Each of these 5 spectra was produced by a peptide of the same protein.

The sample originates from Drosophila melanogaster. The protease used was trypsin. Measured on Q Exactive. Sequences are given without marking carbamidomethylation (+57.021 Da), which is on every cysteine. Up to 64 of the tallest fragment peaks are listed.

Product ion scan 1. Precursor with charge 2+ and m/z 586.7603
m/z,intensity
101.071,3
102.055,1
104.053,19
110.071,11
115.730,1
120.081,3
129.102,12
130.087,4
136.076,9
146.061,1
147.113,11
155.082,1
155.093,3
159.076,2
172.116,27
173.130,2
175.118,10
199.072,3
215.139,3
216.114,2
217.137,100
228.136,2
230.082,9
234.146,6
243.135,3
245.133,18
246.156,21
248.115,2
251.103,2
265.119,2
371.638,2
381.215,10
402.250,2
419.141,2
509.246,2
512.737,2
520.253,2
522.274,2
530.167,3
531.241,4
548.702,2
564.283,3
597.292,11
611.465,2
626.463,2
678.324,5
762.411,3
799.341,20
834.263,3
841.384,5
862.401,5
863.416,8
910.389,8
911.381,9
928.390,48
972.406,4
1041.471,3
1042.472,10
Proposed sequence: MIESDSEFSK (0.99)
Fragment ions: y1 (147.113), y2 (234.146), y3 (381.215), y5 (597.292), y7 (799.341), y8 (928.390), y9 (1041.471), b2 (245.133), y1-H2O (129.102), y1-NH3 (130.087), y8-H2O (910.389), a2 (217.137), internal-IE-CO (215.139), internal-IE (243.135), internal-ESDS (419.141), imm E (102.055), imm M (104.053), imm F (120.081)

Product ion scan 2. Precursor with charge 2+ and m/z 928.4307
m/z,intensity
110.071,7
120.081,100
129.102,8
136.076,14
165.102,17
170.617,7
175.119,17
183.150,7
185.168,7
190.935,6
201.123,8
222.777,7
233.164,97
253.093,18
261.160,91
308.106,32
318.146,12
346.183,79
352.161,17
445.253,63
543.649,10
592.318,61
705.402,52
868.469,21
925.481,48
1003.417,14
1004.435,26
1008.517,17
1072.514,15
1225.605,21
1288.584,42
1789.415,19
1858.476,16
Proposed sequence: FIFCTDM[+15.9949]GYLFVGNR (0.99)
Fragment ions: y1 (175.119), y3 (346.183), y4 (445.253), y5 (592.318), y6 (705.402), y7 (868.469), y8 (925.481), y9 (1072.514), y11 (1288.584), b2 (261.160), a2 (233.164), internal-FC (308.106), imm F (120.081), imm Y (136.076)

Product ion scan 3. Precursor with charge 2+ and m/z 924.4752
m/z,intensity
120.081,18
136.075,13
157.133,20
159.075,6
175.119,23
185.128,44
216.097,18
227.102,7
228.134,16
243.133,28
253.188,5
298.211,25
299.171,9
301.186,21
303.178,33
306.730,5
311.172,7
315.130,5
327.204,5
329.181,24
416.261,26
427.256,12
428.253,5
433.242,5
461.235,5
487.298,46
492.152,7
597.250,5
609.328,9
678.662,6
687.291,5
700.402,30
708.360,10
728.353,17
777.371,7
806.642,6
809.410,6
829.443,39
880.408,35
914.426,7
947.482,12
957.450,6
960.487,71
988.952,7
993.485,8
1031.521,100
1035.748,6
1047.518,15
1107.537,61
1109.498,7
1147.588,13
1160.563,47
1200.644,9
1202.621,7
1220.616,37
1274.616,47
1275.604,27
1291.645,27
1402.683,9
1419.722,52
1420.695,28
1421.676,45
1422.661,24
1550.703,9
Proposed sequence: ALLEFNEAMENVAIQR (0.90)
Fragment ions: y1 (175.119), y2 (303.178), y3 (416.261), y4 (487.298), y6 (700.402), y7 (829.443), y8 (960.487), y9 (1031.521), y10 (1160.563), y11 (1274.616), y12 (1421.676), y13 (1550.703), b2 (185.128), b3 (298.211), b4 (427.256), a2 (157.133), internal-LE (243.133), internal-NEA (315.130), imm F (120.081)
Another precursor seems to contribute: TGGLVGAAINLGDQEYIR [z=2] - b2 (159.075), b3 (216.097), b4 (329.181), y5 (708.360), y7 (880.408), y9 (1107.537), y10 (1220.616), y13 (1419.722)

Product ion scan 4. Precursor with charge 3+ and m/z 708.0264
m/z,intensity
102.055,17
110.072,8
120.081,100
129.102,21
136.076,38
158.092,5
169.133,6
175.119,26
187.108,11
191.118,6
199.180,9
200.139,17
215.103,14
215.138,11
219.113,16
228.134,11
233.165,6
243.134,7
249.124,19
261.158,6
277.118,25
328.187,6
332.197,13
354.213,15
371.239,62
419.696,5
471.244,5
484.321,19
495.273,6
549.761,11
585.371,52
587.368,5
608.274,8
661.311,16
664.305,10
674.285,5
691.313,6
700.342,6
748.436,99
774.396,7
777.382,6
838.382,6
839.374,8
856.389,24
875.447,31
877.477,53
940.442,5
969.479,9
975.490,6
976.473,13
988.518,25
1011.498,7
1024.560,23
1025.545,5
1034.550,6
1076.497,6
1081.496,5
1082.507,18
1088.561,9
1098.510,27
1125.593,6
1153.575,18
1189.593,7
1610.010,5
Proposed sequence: QDAHGVTFLEFEYTIPVR (0.99)
Fragment ions: y1 (175.119), y3 (371.239), y4 (484.321), y5 (585.371), y6 (748.436), y7 (877.477), y8 (1024.560), y9 (1153.575), b6 (608.274), b8 (856.389), b9 (969.479), b10 (1098.510), b10^2 (549.761), y1-NH3 (158.092), y3-NH3 (354.213), y17-H2O^2 (988.518), b7-H2O (691.313), b8-H2O (838.382), b8-NH3 (839.374), b8-H2O^2 (419.696), b10-NH3 (1081.496), internal-TI (215.138), internal-FL-CO (233.165), internal-LE (243.134), internal-TF (249.124), internal-FL (261.158), internal-EF (277.118), imm E (102.055), imm H (110.072), imm F (120.081), imm Y (136.076)

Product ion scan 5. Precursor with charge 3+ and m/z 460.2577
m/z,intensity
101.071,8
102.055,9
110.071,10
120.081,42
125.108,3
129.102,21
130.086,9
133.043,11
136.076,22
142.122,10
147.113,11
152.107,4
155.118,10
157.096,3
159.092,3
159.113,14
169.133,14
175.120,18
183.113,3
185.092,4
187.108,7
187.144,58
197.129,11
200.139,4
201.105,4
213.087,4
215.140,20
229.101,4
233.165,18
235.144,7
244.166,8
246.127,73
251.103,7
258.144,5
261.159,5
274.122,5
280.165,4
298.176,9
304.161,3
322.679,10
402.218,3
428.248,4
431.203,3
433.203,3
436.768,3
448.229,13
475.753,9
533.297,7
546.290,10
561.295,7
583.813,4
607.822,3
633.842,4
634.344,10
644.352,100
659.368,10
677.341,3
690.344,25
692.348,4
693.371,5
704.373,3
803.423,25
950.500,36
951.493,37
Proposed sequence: LTTIFLEEERK (0.99)
Fragment ions: y1 (147.113), y4 (561.295), y5 (690.344), y6 (803.423), y6^2 (402.218), y7 (950.500), y7^2 (475.753), b2 (215.140), y1-H2O (129.102), y1-NH3 (130.086), b2-H2O (197.129), b3-H2O (298.176), b10-H2O^2 (607.822), a2 (187.144), imm E (102.055), imm F (120.081)

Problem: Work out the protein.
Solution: GH14707p (Dmel\CG10859, Q9VJY4).

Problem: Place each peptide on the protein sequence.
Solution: QDAHGVTFLEFEYTIPVR (334-351), FIFCTDMGYLFVGNR (352-366), LTTIFLEEERK (541-551), MIESDSEFSK (583-592), ALLEFNEAMENVAIQR (593-608).

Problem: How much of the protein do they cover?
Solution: They account for 70 of the protein's 627 residues (11%).